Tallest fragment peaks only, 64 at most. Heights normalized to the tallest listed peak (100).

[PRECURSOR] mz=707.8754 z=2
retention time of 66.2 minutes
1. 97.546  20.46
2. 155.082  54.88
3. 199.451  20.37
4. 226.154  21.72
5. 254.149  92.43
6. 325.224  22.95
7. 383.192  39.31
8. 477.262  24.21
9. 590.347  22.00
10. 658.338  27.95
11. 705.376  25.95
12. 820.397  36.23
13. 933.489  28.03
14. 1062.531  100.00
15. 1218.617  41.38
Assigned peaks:
ion	m/z
y5	477.262
y6	590.347
y7	705.376
y8	820.397
y9	933.489
y10	1062.531
y12	1218.617
y13²⁺	658.338
b3	254.149
a3	226.154
PG internal	155.082
PGVE internal	383.192
Peptide: VPGVEIDDIGTTAK (confident)
Formula: C61H103N15O23
Monoisotopic mass: 1413.7351 Da
Precursor error: +0.8 ppm
Share of listed intensity explained: 89%
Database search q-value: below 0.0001

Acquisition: Species of origin: Microbacterium sp. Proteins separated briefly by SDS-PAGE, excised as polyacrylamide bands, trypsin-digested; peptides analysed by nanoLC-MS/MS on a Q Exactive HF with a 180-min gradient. Conditions of this sample: strain: Viu2A. Enzymatic digestion was performed using trypsin. Data acquired on Q Exactive HF.